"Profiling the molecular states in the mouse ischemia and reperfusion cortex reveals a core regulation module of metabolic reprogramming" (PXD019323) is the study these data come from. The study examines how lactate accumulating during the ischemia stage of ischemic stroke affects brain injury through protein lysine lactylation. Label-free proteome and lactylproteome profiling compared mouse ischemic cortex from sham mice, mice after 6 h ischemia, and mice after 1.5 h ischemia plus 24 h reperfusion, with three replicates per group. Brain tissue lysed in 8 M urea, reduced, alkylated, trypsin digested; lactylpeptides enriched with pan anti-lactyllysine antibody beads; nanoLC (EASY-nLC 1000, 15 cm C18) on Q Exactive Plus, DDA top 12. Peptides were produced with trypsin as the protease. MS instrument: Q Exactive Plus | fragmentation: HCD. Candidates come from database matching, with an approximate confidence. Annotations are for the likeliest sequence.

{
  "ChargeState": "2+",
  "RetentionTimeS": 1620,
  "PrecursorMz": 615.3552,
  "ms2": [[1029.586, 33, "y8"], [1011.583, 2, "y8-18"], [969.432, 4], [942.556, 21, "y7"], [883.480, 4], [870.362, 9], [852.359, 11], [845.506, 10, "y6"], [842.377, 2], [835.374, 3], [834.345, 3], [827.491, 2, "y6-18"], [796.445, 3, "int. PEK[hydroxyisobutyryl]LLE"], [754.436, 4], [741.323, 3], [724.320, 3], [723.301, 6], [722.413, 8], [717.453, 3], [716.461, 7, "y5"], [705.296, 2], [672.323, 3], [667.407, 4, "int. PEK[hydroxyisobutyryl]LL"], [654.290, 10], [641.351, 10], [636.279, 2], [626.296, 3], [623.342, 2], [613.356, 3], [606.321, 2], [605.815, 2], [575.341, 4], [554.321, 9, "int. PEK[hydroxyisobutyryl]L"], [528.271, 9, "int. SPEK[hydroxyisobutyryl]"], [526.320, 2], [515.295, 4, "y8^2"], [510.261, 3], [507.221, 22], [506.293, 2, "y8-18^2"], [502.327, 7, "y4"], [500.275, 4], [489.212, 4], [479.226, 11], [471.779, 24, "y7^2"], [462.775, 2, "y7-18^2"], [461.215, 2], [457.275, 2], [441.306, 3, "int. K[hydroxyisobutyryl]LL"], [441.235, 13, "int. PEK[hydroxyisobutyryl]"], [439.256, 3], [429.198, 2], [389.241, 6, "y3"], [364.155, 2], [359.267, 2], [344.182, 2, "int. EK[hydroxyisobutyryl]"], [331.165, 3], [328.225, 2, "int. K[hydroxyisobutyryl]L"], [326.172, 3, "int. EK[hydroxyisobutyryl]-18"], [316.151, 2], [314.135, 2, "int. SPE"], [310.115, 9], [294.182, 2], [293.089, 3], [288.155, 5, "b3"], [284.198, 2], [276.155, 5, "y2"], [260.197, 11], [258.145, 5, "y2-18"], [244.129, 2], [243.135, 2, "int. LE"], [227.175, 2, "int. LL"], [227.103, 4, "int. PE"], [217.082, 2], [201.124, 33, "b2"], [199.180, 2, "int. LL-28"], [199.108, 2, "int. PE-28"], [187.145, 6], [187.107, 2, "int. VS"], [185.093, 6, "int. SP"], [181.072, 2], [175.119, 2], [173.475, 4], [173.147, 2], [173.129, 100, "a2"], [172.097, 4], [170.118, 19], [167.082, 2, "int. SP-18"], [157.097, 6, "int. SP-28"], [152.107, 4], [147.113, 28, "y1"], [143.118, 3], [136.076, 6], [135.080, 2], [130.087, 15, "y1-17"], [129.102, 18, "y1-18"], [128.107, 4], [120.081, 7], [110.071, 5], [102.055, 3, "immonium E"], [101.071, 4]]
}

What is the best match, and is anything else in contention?
TVSPEK[hydroxyisobutyryl]LLEK [good]

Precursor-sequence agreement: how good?
The m/z should be 615.3530 in theory, so the error is +3.6 ppm.

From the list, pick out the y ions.
y1, y2, y3, y4, y5, y6, y7 and y8.